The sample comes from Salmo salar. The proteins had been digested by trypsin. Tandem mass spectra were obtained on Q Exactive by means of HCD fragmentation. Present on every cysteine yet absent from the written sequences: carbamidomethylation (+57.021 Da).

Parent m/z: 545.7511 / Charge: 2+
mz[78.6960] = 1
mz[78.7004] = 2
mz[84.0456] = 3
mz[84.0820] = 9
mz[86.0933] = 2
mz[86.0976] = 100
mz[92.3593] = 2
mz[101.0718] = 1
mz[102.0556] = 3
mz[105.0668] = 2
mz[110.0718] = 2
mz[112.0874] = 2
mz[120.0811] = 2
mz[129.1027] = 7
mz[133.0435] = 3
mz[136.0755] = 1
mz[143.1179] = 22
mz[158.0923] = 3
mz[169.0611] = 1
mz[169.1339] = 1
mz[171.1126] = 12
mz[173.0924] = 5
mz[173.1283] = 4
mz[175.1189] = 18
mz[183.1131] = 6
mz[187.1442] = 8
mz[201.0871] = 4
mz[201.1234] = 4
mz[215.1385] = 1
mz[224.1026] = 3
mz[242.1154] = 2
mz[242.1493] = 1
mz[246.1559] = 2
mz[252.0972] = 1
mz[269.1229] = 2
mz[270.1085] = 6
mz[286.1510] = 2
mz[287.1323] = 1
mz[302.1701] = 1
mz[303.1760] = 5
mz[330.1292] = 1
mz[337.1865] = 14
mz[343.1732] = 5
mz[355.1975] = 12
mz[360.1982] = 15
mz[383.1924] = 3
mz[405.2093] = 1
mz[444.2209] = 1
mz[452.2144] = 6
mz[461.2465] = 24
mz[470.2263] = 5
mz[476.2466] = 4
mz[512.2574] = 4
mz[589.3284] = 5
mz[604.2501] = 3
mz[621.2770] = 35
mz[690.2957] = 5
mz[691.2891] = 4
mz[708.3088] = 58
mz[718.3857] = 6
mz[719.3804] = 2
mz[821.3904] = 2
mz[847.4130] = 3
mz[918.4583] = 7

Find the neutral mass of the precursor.
Taking the proton mass 1.00728 off the m/z and then multiplying by 2 gives 1089.488 Da.

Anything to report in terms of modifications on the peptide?
Yes, the peptide is modified: cyclisation to pyroglutamate on the N-terminus.

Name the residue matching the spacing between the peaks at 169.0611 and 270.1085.
Difference 101.0474, in line with threonine (T) (residue mass 101.0477).

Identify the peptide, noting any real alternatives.
1. (pyro)-QGTLSCTGGAR (99%)

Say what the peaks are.
175.12 -> y(1)+, 246.16 -> y(2)+, 303.18 -> y(3)+, 360.20 -> y(4)+, 461.25 -> y(5)+, 621.28 -> y(6)+, 708.31 -> y(7)+, 821.39 -> y(8)+, 169.06 -> b(2)+, 270.11 -> b(3)+, 383.19 -> b(4)+, 470.23 -> b(5)+, 158.09 -> y(1)-NH3+, 286.15 -> y(3)-NH3+, 343.17 -> y(4)-NH3+, 444.22 -> y(5)-NH3+, 604.25 -> y(6)-NH3+, 690.30 -> y(7)-H2O+, 691.29 -> y(7)-NH3+, 252.10 -> b(3)-H2O+, 452.21 -> b(5)-H2O+, 84.05 -> a(1)+, 242.12 -> a(3)+, 355.20 -> a(4)+, 173.13 -> internal LS-CO, 183.11 -> internal LS-H2O, 187.14 -> internal TL-CO, 201.12 -> internal LS, 215.14 -> internal TL, 287.13 -> internal TGGA, 302.17 -> internal TLS, 86.10 -> imm(L/I), 101.07 -> imm(Q), 112.09 -> imm(R-NH3), 133.04 -> imm(C(cam))

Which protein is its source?
Mucin-5AC (LOC106587462, A0ABM3E1Z7), residues 760 to 770 (shared; other genes: 1).